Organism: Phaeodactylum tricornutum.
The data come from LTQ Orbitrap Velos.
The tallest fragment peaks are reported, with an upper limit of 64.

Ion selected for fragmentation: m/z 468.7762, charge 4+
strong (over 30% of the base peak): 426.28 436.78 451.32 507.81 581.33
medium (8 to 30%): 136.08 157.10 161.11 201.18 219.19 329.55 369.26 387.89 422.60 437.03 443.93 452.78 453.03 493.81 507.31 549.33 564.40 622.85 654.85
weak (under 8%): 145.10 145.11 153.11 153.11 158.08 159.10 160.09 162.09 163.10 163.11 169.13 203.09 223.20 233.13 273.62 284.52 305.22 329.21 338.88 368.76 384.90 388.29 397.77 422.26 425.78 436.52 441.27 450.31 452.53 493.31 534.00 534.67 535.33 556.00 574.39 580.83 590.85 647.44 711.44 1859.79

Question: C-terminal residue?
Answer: Lysine, written K.

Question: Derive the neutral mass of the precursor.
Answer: Neutral mass = 4 × (m/z − 1.00728) = 1871.076 Da.

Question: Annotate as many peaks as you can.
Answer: y1 (451.32), y2 (564.40), y3 (711.44), b1^2+ (369.26), b2^2+ (397.77), b3^2+ (426.28), b4^2+ (507.81), b5^2+ (581.33), b6^2+ (654.85), y3-64 (647.44), precursor-64^4+ (452.78), immonium Y (136.08), cleaved tag (305.22), precursor-64^4+ 13C (453.03)

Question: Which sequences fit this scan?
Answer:
1. (itraq8)-K(itraq8)GGYM(ox)M(ox)IK(itraq8) (very high, 99%)

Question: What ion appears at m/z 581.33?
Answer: At m/z 581.33: b5^2+, corresponding to the first 5 residues (KGGYM), charge 2+.

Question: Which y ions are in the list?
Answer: y1, y2 and y3.